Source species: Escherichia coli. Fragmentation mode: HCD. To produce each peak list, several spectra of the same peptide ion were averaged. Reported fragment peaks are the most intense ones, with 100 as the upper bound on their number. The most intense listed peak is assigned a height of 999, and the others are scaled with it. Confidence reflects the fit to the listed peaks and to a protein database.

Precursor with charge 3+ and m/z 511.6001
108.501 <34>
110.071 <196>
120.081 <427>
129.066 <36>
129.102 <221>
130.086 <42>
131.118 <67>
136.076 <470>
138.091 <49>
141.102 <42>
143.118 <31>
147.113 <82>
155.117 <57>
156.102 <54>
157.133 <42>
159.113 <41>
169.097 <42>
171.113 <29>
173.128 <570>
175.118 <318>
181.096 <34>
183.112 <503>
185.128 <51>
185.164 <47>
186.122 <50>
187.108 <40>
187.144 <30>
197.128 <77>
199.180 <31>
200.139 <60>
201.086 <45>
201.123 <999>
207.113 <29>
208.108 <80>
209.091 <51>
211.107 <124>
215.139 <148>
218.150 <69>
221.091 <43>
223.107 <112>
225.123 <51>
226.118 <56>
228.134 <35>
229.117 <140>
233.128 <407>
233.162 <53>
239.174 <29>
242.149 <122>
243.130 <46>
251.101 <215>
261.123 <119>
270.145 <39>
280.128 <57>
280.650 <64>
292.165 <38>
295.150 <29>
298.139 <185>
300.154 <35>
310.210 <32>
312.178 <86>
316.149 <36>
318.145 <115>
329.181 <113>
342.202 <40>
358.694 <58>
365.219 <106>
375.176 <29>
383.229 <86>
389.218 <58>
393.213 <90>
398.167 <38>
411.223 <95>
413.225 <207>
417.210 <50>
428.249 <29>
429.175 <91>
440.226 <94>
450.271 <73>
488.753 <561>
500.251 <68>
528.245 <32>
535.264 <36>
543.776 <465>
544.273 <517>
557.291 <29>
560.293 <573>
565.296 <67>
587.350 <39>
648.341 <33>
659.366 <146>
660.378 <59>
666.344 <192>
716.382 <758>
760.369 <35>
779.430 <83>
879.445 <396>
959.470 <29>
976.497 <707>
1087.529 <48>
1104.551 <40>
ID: EVSLQPYGVFTHR
Probability correct: 0.99
Chemical formula: C70H105N19O20
Bonds covered: 11 of 12
Order not fixed by the main ion series: E1-V2
Peak annotations:
110.071  immonium H
120.081  immonium F
136.076  immonium Y
159.113  int. VS-CO
169.097  int. VS-H2O
175.118  y1
187.108  int. VS
201.123  a2
207.113  y3(2+)
211.107  b2-H2O
221.091  int. YG
226.118  int. QP
229.117  b2
233.128  int. PY-CO
242.149  int. LQ
261.123  int. PY
280.650  y4(2+)
295.150  y2-NH3
298.139  b3-H2O
312.178  y2
316.149  b3
318.145  int. PYG
329.181  int. SLQ
358.694  y6(2+)
411.223  b4-H2O
413.225  y3
417.210  int. PYGV
428.249  int. VSLQ
440.226  y7(2+)
488.753  y8(2+)
543.776  y9-H2O(2+)
544.273  y9-NH3(2+)
557.291  b5
560.293  y4
659.366  y5
660.378  y5 M+1
716.382  y6
879.445  y7
959.470  y8-NH3
976.497  y8
1087.529  y9-NH3
1104.551  y9